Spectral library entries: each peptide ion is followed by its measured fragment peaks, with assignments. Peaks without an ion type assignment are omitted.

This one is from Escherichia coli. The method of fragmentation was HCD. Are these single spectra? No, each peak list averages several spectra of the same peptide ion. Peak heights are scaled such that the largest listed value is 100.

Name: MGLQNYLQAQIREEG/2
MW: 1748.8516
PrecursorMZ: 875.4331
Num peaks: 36
136.076 21 immonium Y
143.118 6 int(GL-28)
171.113 8 int(GL)
189.070 27 b2
243.109 12 int(QN)
278.114 6 int(NY)
299.172 11 int(GLQ)
302.154 23 b3
356.193 4 int(LQN)
391.198 5 int(NYL)
402.217 4 a4
406.171 7 int(QNY)
430.212 17 b4
473.199 4 y4-17
490.226 44 y4
527.228 21 b5-17
544.254 8 b5
603.311 27 y5
679.323 4 a6
690.289 14 b6-17
707.319 12 b6
714.343 5 y6-17
715.855 8 y12-18^2
731.368 32 y6
785.384 6 y7-17
802.405 73 y7
820.402 5 b7
912.454 7 y8-18
913.439 17 y8-17
930.464 82 y8
1043.548 100 y9
1206.612 46 y10
1303.631 8 y11-17
1320.655 62 y11
1431.688 9 y12-17
1448.713 13 y12
Match confidence: 0.99

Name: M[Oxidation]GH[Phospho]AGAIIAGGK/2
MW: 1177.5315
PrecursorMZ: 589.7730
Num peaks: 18
84.081 36 immonium K-17
86.097 34 immonium L/I
110.072 100 immonium H
129.103 82 y1-18
130.087 23 y1-17
147.113 39 y1
186.124 20 y2-18
204.135 32 y2
243.145 6 y3-18
261.156 63 y3
313.187 6 int(AGAI)
332.193 67 y4
445.278 29 y5
540.785 41 p-98^2
558.362 11 y6
629.399 8 y7
686.421 59 y8
757.458 58 y9
Match confidence: 0.99